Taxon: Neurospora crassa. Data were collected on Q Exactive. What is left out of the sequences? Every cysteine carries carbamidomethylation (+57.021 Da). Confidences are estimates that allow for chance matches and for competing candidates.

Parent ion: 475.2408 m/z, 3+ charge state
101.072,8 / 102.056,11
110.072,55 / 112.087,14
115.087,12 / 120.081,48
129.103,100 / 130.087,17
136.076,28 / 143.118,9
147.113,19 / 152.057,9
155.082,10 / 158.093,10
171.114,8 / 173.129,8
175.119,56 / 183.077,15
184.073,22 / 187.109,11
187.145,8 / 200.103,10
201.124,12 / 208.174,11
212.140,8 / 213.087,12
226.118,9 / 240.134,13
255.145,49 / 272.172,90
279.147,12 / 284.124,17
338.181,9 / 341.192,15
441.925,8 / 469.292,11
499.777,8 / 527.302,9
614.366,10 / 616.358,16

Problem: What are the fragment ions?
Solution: {"272.172": "y2+", "175.119": "y1+", "255.145": "y2-NH3+", "120.081": "imm(F)", "284.124": "internal PDA", "616.358": "y5-H3PO4+", "183.077": "b2-NH3+", "341.192": "y3-H3PO4+", "112.087": "imm(R-NH3)", "213.087": "internal PD", "469.292": "y4-H3PO4+", "200.103": "b2+", "158.093": "y1-NH3+", "143.118": "internal AV-CO", "171.114": "internal AV", "101.072": "imm(Q)", "499.777": "y9-H3PO4++"}

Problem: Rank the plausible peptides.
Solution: AQKPDAVFKS[Phospho]PR - 99%

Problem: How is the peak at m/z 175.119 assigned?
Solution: The peak at m/z 175.119 belongs to y1+, i.e. the last residue (R), charge 1+.

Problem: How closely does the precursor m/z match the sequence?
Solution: We calculate m/z 475.2413, so the error is -1.0 ppm.

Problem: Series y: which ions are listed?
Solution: y1 and y2.